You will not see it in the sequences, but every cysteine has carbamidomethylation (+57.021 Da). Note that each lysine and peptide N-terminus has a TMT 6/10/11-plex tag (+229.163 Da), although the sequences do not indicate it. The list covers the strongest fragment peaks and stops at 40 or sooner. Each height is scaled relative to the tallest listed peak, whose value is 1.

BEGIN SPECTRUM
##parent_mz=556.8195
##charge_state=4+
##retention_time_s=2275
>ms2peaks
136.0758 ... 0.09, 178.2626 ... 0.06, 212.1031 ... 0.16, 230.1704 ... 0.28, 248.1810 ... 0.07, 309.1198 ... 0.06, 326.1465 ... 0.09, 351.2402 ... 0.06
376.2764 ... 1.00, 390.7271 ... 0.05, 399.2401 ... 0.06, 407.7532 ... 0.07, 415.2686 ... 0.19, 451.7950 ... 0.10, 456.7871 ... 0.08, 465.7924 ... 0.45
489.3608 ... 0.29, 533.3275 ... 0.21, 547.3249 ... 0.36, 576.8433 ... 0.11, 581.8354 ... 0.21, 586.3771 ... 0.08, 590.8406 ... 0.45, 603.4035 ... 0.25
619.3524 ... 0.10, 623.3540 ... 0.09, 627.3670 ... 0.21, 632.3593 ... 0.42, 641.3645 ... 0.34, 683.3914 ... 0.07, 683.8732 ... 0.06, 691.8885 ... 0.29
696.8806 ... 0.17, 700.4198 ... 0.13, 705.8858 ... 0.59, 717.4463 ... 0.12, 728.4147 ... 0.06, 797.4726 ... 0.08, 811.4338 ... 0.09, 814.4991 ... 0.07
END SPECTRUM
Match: NKQTYSTEPNNLK 0.99
PTMs: only the fixed ones
Precursor mass error: +0.9 ppm
Explained intensity: 80%
Backbone bonds with an ion: 11 of 12
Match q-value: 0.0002
Protein: Large ribosomal subunit protein eL28 (Rpl28, A0A061HU34)
Protein positions: 21-33
Taxon: Cricetulus griseus
Neutral mass: 2223.249 Da
Residues whose order the peaks leave open: N1-K2
Fragment ions:
136.0758,Y immonium
212.1031,int(PN)
230.1704,tag ion
326.1465,int(PNN)
351.2402,b2^2+
376.2764,y1
399.2401,y5-NH3^2+
407.7532,y5^2+
415.2686,b3^2+
456.7871,b4-H2O^2+
465.7924,b4^2+
489.3608,y2
547.3249,b5^2+
581.8354,b6-H2O^2+
586.3771,y3-NH3
590.8406,b6^2+
603.4035,y3
632.3593,b7-H2O^2+
641.3645,b7^2+
696.8806,b8-H2O^2+
700.4198,y4-NH3
705.8858,b8^2+
717.4463,y4
797.4726,y5-NH3
811.4338,b10^2+
814.4991,y5

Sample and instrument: The sample was prepared from Cricetulus griseus. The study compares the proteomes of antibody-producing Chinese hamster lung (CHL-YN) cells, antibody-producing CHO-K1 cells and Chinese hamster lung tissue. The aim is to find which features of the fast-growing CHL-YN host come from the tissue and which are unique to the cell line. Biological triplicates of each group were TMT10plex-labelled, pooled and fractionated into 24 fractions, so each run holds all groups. Recorded for this sample: tmt channels: CHO-K1-IgG cells, CHL-YN-IgG cells, lung tissue (triplicates); fraction: 12. Enzyme: trypsin. Mass spectrometer Orbitrap Fusion Lumos, fragmentation HCD.